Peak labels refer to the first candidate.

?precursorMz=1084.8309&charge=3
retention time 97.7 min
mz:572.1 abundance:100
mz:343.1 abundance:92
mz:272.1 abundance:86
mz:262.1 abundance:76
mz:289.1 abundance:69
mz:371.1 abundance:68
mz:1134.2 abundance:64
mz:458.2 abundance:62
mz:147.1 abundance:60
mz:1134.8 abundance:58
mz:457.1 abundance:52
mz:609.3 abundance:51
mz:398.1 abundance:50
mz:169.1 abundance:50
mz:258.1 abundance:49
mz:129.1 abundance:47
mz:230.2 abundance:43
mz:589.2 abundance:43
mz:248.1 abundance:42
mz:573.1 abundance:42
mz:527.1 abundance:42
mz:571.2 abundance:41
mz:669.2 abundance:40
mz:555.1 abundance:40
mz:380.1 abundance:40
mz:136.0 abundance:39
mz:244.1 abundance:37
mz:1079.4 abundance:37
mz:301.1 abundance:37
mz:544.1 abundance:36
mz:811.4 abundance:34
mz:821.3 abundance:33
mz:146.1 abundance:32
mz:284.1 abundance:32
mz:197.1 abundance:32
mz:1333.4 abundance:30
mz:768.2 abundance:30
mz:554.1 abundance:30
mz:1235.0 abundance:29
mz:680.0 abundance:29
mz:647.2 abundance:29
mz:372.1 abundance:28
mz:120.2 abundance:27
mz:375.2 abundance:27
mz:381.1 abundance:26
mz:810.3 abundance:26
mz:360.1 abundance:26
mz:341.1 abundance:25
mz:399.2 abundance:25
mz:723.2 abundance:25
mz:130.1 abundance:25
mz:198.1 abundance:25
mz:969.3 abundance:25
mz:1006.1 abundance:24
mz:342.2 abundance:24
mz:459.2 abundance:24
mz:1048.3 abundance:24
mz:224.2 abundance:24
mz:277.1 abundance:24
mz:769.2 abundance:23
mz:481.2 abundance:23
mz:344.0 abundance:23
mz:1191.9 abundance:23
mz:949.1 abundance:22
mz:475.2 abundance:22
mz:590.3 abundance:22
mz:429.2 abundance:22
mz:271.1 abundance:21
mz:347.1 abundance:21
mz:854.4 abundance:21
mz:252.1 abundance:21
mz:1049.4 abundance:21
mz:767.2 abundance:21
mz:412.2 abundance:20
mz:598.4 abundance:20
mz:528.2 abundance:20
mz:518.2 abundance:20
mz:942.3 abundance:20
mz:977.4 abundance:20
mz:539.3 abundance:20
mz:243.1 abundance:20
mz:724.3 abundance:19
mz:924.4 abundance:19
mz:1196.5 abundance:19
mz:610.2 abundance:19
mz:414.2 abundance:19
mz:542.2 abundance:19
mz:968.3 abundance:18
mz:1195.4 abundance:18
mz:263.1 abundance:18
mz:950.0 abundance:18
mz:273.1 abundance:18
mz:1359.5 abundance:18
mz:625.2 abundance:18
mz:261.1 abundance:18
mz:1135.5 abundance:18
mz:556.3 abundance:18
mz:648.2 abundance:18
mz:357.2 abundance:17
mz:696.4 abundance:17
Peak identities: {"147.1": "y1+ +K", "262.1": "y2+ +D", "375.2": "y3+ +I", "609.3": "y5+ +SF", "821.3": "y7+ +PD", "977.4": "y8+ +R", "598.4": "y10++ +FA", "680.0": "y11++ +Y", "811.4": "y13++ +YV", "949.1": "y15++ +FE", "1134.2": "y18++ +PC(cam)L", "289.1": "b2+ +QC(cam)", "360.1": "b3+ +A", "475.2": "b4+ +D", "589.2": "b5+ +N", "129.1": "y1-H2O+", "357.2": "y3-H2O+", "271.1": "b2-H2O+", "272.1": "b2-NH3+", "343.1": "b3-NH3+", "457.1": "b4-H2O+", "458.2": "b4-NH3+", "571.2": "b5-H2O+", "669.2": "b6-NH3+", "854.4": "b8-H2O+", "261.1": "a2+", "120.2": "immonium F", "136.0": "immonium Y", "459.2": "b4-NH3+ isotope", "590.3": "b5+ isotope", "610.2": "y5+ isotope"}
Proposed sequence: QC(cam)ADNPVSNPC(cam)LFEYVYFARPDSFIDK, 0.99
Modifications: carbamidomethylation on C2 and carbamidomethylation on C11
Molecular formula: C146H210N36O45S2
Calculated monoisotopic mass: 3251.4692 Da
Precursor error: +0.5 ppm
Intensity explained: 38%
Cleavages seen: 15 of 26
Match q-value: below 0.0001
Precursor neutral mass: 3251.471 Da
Order not fixed by the main ion series: Q1-C2, P6-N9, P10-L12, F13-E14, Y15-V16, F18-A19, P21-D22, S23-F24

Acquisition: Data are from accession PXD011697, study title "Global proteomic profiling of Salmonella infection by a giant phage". organism=Salmonella phage SPN3US. Experimental condition: material: cells; medium: M9CA medium with glucose. Cleavage enzyme: trypsin. The mass spectrometer was Orbitrap Fusion Lumos. Fragment masses are of low resolution, good to about 0.5 m/z.